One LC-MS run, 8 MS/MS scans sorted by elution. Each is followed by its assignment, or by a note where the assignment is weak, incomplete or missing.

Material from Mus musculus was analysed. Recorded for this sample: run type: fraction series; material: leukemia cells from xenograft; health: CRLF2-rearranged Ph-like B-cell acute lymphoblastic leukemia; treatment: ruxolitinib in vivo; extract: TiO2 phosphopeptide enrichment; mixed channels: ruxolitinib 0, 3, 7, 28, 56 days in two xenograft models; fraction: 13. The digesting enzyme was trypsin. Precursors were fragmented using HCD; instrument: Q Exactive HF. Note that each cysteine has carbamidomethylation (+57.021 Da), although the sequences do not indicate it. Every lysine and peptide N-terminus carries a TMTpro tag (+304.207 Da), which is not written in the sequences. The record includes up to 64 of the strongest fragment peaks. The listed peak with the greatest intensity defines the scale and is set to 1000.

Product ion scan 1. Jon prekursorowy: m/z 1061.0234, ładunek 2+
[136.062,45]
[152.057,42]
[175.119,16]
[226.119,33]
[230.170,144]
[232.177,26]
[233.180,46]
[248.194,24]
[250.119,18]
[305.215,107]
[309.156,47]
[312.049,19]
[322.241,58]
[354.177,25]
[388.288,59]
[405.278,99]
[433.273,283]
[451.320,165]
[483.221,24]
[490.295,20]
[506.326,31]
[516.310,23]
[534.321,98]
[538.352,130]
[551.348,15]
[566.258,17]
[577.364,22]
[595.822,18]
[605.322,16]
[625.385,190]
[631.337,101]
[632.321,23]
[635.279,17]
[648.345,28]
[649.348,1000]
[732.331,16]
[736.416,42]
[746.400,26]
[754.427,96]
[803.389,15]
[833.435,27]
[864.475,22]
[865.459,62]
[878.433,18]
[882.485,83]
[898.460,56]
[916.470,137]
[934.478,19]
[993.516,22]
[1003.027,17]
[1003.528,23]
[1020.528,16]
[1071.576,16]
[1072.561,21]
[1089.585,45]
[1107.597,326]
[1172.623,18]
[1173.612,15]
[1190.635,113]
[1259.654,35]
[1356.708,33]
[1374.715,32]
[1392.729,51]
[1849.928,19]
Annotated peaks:
- y1+, 451.320
- y2+, 538.352
- y3+, 625.385
- y4+, 754.427
- y5+, 882.485
- y7+, 1107.597
- b1+, 433.273
- b2+, 534.321
- b3+, 649.348
- b4+, 746.400
- b5+, 833.435
- y4-H2O+, 736.416
- y5-H2O+, 864.475
- y5-NH3+, 865.459
- y6-NH3+, 993.516
- y7-H2O+, 1089.585
- y8-H3PO4+, 1190.635
- y8-H3PO4++, 595.822
- y10-H3PO4+, 1374.715
- b2-H2O+, 516.310
- b3-H2O+, 631.337
- b3-NH3+, 632.321
- b6-H3PO4+, 916.470
- a1+, 405.278
- a2+, 506.326
- int PQ, 226.119
- int PQQ, 354.177
- int PQQE, 483.221
- intact tag, 305.215
Best hit: QTDPST[Phospho]PQQESSK 99%
Calculated monoisotopic mass: 2120.0284 Da

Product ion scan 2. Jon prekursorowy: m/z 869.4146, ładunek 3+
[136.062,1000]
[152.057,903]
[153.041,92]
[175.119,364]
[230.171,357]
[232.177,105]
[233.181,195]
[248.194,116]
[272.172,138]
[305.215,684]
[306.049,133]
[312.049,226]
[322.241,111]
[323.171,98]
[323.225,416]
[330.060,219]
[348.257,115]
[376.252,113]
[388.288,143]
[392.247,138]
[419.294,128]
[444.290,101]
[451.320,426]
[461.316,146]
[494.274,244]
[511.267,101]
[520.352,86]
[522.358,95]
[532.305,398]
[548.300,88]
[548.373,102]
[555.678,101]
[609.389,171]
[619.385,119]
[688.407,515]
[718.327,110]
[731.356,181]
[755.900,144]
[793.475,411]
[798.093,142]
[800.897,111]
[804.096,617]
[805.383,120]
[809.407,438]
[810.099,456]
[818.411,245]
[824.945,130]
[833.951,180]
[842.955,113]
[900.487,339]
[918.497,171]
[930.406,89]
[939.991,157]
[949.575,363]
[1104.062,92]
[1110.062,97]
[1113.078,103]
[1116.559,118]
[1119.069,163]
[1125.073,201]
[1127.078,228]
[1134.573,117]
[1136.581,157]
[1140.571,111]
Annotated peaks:
- y1+, 451.320
- y2+, 522.358
- y3+, 609.389
- y5+, 793.475
- b1+, 461.316
- b3+, 619.385
- y11-H3PO4++, 755.900
- b4-H3PO4+, 688.407
- b6-H3PO4+, 900.487
- a2+, 520.352
- intact tag, 305.215
Best hit: RSAS[Phospho]PDYNRTNS[Phospho]PSSAK 65%; RSAS[Phospho]PDYNRT[Phospho]NSPSSAK 10%; RSASPDY[Phospho]NRTNS[Phospho]PSSAK 5%; RSAS[Phospho]PDYNRTNSPS[Phospho]SAK 5%
Too few site-determining ions to place the modification firmly.

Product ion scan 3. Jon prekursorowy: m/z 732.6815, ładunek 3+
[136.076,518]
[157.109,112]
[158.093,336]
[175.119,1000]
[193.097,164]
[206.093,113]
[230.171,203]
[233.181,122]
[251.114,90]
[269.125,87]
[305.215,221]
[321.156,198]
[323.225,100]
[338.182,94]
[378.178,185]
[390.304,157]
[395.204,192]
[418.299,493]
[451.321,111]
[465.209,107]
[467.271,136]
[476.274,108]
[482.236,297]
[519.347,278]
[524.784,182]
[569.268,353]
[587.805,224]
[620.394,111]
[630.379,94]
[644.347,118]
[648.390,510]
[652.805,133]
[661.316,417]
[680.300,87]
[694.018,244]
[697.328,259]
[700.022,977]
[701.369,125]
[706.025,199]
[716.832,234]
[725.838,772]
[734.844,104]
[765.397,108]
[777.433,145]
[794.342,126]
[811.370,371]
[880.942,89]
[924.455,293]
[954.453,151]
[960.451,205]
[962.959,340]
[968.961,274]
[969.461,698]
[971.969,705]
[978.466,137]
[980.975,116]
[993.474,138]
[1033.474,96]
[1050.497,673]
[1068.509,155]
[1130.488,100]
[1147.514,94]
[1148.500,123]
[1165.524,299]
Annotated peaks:
- y1+, 175.119
- y2+, 338.182
- y3+, 395.204
- y4+, 482.236
- y5+, 569.268
- y6+, 697.328
- y7+, 811.370
- y8+, 924.455
- b1+, 418.299
- b2+, 519.347
- b3+, 648.390
- b4+, 777.433
- b5++, 467.271
- b6++, 524.784
- y1-H2O+, 157.109
- y1-NH3+, 158.093
- y2-NH3+, 321.156
- y3-NH3+, 378.178
- y4-NH3+, 465.209
- y6-NH3+, 680.300
- y7-NH3+, 794.342
- y9-H3PO4+, 993.474
- y10-H3PO4+, 1050.497
- y11-H3PO4+, 1165.524
- y12-H3PO4++, 661.316
- y13-H3PO4++, 725.838
- b3-H2O+, 630.379
- b8-H3PO4++, 587.805
- b9-H3PO4++, 644.347
- b10-H3PO4++, 701.369
- b11-H3PO4++, 765.397
- b14-H3PO4++, 880.942
- a1+, 390.304
- a3+, 620.394
- precursor-H3PO4+++, 700.022
- Imm-Y, 136.076
- intact tag, 305.215
Best hit: LTEERDGS[Phospho]LNQSSGYR 99%
Calculated monoisotopic mass: 2195.0180 Da

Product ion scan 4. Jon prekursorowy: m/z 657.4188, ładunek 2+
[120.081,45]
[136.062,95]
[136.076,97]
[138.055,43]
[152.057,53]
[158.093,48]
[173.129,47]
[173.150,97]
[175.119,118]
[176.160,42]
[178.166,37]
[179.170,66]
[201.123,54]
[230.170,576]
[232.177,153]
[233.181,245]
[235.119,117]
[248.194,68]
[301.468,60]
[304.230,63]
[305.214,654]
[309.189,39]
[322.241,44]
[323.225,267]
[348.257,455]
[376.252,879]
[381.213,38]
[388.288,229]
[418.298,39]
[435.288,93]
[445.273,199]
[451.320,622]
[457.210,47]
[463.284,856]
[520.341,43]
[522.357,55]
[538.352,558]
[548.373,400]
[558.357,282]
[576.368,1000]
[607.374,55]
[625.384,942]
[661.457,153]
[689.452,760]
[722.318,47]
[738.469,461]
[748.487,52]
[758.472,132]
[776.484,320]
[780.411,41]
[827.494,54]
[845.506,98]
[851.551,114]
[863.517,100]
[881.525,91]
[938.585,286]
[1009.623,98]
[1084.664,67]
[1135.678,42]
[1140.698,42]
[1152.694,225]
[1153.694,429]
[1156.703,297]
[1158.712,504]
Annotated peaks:
- y1+, 451.320
- y2+, 538.352
- y3+, 625.384
- y4+, 738.469
- y5+, 851.551
- y6+, 938.585
- b1+, 376.252
- b2+, 463.284
- b3+, 576.368
- b4+, 689.452
- b5+, 776.484
- b6+, 863.517
- y2-H2O+, 520.341
- y3-H2O+, 607.374
- b2-H2O+, 445.273
- b3-H2O+, 558.357
- b5-H2O+, 758.472
- b6-H2O+, 845.506
- a1+, 348.257
- a2+, 435.288
- a3+, 548.373
- a4+, 661.457
- a5+, 748.487
- int SL-CO, 173.129
- int SL, 201.123
- intact tag, 305.214
Best hit: ASLLSSK 98%
Calculated monoisotopic mass: 1312.8211 Da

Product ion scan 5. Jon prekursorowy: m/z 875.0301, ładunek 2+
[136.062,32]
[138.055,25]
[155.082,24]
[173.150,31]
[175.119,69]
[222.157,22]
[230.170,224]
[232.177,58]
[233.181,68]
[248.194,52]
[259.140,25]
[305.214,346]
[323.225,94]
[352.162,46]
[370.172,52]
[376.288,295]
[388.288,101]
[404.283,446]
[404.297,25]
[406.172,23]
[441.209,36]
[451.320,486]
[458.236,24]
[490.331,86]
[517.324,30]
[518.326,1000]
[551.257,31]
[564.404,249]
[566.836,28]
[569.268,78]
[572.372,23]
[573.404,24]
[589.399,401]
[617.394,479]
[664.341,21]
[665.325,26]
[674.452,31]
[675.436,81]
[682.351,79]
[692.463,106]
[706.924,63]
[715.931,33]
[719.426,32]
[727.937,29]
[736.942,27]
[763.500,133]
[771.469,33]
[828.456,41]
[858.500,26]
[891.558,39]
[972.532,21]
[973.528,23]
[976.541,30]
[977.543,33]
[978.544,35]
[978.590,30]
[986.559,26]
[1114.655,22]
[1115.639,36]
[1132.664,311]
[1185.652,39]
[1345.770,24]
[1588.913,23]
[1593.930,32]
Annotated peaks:
- y1+, 451.320
- y2+, 564.404
- y3+, 692.463
- y4+, 763.500
- y5+, 891.558
- y6+, 978.590
- y8+, 1132.664
- y8++, 566.836
- y10+, 1345.770
- b1+, 404.283
- b2+, 518.326
- b3+, 617.394
- b5+, 771.469
- b6+, 858.500
- b7+, 986.559
- b9+, 1185.652
- y3-H2O+, 674.452
- y3-NH3+, 675.436
- y8-H2O+, 1114.655
- y8-NH3+, 1115.639
- a1+, 376.288
- a2+, 490.331
- a3+, 589.399
- int PG, 155.082
- int PGSQ, 370.172
- int PGSQA, 441.209
- int PGSQAQ, 569.268
- intact tag, 305.214
Best hit: VNVPGSQAQLK 99%
Calculated monoisotopic mass: 1748.0442 Da

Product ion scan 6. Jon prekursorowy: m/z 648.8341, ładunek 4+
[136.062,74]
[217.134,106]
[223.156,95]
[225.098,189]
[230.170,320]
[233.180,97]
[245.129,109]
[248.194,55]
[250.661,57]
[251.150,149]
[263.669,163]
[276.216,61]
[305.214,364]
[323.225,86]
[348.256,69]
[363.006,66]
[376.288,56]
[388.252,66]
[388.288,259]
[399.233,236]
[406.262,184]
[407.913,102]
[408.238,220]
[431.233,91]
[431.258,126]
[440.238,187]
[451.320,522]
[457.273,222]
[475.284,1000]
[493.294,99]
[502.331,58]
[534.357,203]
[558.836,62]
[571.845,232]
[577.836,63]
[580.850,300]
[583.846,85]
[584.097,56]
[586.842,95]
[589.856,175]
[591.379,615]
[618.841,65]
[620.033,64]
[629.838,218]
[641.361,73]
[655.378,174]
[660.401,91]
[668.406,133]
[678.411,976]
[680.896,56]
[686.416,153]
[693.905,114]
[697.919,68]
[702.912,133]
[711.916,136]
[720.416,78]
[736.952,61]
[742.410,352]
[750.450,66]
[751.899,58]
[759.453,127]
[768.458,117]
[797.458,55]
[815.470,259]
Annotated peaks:
- y1+, 451.320
- y3+, 655.378
- y4+, 742.410
- y5++, 440.238
- y8++, 618.841
- b1+, 406.262
- b2+, 493.294
- y2-CH4SO+, 534.357
- y3-CH4SO+, 591.379
- y4-CH4SO+, 678.411
- y5-CH4SO+, 815.470
- y5-CH4SO++, 408.238
- y5-H2O++, 431.233
- y8-CH4SO++, 586.842
- b2-H2O+, 475.284
- b6-H3PO4++, 629.838
- b8-H3PO4++, 751.899
- intact tag, 305.214
Best hit: TSPS[Phospho]KS[Phospho]PFLHSGM[Oxidation]K 45%; TS[Phospho]PSKS[Phospho]PFLHSGM[Oxidation]K 45%; TS[Phospho]PS[Phospho]KSPFLHSGM[Oxidation]K 5%
Too few site-determining ions to place the modification firmly.

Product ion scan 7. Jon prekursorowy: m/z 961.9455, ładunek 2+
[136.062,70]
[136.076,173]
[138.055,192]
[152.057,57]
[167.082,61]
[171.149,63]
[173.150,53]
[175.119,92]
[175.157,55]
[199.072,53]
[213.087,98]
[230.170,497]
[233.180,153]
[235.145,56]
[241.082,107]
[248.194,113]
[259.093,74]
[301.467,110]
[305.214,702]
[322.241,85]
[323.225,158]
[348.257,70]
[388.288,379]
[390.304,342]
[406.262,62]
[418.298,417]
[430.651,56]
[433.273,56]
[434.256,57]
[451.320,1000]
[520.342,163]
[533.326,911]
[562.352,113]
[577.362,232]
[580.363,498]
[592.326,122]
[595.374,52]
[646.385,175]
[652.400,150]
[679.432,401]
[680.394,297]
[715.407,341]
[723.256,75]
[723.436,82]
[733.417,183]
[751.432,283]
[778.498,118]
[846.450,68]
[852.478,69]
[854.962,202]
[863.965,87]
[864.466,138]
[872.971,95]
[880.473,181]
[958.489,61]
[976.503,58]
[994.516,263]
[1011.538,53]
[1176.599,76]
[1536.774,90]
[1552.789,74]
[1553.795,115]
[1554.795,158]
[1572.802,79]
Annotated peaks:
- y1+, 451.320
- b1+, 418.298
- b2+, 533.326
- b3+, 680.394
- b4+, 751.432
- b5+, 880.473
- b6+, 994.516
- y2-H3PO4+, 520.342
- y3-H3PO4+, 577.362
- b4-H2O+, 733.417
- b6-H2O+, 976.503
- a1+, 390.304
- a3+, 652.400
- a4+, 723.436
- a5+, 852.478
- intact tag, 305.214
Best hit: LDFAENSS[Phospho]GS[Phospho]K 60%; LDFAENS[Phospho]SGS[Phospho]K 30%; LDFAENS[Phospho]S[Phospho]GSK 10%
Too few site-determining ions to place the modification firmly.

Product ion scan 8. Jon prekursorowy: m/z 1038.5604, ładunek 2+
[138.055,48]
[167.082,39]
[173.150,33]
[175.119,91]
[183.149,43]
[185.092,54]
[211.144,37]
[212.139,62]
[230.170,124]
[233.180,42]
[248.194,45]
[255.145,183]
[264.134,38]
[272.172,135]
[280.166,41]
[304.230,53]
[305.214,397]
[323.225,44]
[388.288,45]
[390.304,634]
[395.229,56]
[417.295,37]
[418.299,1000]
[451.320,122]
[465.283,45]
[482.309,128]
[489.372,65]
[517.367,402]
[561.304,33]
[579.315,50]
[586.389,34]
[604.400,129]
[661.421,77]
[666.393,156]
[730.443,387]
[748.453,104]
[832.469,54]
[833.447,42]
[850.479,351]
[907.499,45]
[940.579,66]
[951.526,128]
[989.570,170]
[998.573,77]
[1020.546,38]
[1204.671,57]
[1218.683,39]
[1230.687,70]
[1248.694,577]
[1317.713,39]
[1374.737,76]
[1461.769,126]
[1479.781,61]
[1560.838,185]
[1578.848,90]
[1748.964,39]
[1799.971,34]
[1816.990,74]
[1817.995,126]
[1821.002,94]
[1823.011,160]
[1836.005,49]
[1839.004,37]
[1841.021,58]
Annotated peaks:
- y1+, 175.119
- y2+, 272.172
- y4+, 482.309
- y6+, 666.393
- y8+, 850.479
- y9+, 951.526
- y12+, 1248.694
- b1+, 418.299
- b2+, 517.367
- b3+, 604.400
- b4+, 661.421
- y2-NH3+, 255.145
- y4-NH3+, 465.283
- y8-H2O+, 832.469
- y8-NH3+, 833.447
- y12-H2O+, 1230.687
- y13-H3PO4+, 1317.713
- y14-H3PO4+, 1374.737
- y15-H3PO4+, 1461.769
- y16-H3PO4+, 1560.838
- b3-H2O+, 586.389
- b5-H3PO4+, 730.443
- b7-H3PO4+, 940.579
- b7-H2O+, 1020.546
- a1+, 390.304
- a2+, 489.372
- precursor-H3PO4++, 989.570
- int PS-H2O, 167.082
- int PI-CO, 183.149
- int PS, 185.092
- int PI, 211.144
- int PSPL, 395.229
- int PSPSPL, 579.315
- intact tag, 305.214
Best hit: IVSGS[Phospho]PISTPSPSPLPR 95%
Calculated monoisotopic mass: 2075.0989 Da